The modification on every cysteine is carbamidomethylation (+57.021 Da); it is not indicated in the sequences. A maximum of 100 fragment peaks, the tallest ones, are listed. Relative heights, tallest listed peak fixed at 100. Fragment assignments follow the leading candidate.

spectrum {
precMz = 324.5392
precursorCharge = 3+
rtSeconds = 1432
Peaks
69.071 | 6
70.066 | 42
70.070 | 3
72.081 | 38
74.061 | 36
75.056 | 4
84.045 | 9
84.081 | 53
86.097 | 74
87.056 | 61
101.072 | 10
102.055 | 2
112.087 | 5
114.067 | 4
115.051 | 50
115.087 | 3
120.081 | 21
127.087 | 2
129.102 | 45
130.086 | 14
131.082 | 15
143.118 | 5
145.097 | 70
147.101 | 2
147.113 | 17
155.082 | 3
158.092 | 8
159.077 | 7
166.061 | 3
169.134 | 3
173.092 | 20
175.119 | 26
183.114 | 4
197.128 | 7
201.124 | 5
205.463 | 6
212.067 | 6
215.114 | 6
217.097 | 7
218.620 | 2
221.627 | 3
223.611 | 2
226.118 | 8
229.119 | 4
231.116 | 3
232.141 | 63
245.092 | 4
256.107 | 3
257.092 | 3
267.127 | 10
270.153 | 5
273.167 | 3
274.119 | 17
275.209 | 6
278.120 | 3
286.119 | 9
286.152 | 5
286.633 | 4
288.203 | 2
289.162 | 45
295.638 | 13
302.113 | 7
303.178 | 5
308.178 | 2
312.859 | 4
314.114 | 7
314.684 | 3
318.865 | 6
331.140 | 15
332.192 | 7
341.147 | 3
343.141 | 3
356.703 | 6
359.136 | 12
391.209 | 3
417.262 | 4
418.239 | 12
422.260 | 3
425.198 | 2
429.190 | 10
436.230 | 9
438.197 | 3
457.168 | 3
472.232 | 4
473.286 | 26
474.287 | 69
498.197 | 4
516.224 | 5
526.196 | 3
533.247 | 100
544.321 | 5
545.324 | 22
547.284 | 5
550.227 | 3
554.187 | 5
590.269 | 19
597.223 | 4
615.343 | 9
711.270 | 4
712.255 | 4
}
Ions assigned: none made
Proposed peptide: no peptide assigned
Observed mass: 970.596 Da

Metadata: Sample from Homo sapiens. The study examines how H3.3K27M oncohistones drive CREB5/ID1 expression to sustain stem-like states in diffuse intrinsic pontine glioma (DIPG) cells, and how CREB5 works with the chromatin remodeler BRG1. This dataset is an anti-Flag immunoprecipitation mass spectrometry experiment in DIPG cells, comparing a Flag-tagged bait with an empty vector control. Enzyme used for proteolysis: trypsin. Recorded with HCD fragmentation (instrument: Q Exactive HF).